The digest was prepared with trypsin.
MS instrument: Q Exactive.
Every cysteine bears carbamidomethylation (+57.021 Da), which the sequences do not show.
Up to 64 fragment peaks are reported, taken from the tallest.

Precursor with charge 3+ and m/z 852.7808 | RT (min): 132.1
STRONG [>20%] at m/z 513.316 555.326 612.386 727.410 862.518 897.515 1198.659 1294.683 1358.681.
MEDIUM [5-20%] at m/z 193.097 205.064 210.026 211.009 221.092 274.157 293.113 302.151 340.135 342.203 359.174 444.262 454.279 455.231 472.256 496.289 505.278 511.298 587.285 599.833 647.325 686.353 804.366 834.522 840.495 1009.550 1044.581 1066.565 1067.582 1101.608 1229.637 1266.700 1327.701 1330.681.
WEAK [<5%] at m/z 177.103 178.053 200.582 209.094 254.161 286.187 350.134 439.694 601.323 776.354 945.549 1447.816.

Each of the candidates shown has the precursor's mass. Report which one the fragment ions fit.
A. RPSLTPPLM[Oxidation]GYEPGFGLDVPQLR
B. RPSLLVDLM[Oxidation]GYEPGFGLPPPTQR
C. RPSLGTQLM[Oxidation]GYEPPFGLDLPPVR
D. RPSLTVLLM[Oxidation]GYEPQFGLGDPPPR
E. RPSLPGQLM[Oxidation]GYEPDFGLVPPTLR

A
Totals of matched b and y ions: 19 for A, 2 for B, 3 for C, 3 for D and 2 for E.

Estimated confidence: high
Fragment ions: internal GY-CO (193.097), internal M[Oxidation]G (205.064), internal GY (221.092), b2 (254.161), internal YE (293.113), internal PGF (302.151), internal GYE (350.134), internal PGFG (359.174), b4 (454.279), internal PPLM[Oxidation] (455.231), internal PGFGL (472.256), y4-NH3 (496.289), b9²⁺ (505.278), y4 (513.316), b5 (555.326), internal PGFGLD (587.285), y11²⁺ (599.833), y5 (612.386), y6 (727.410), a8 (834.522), y7 (840.495), b8 (862.518), y8 (897.515), b9-CH4SO (945.549), b9 (1009.550), y9 (1044.581), b10 (1066.565), y10 (1101.608), y11 (1198.659), b11 (1229.637), b12-CH4SO (1294.683), y12 (1327.701), a12 (1330.681), b12 (1358.681)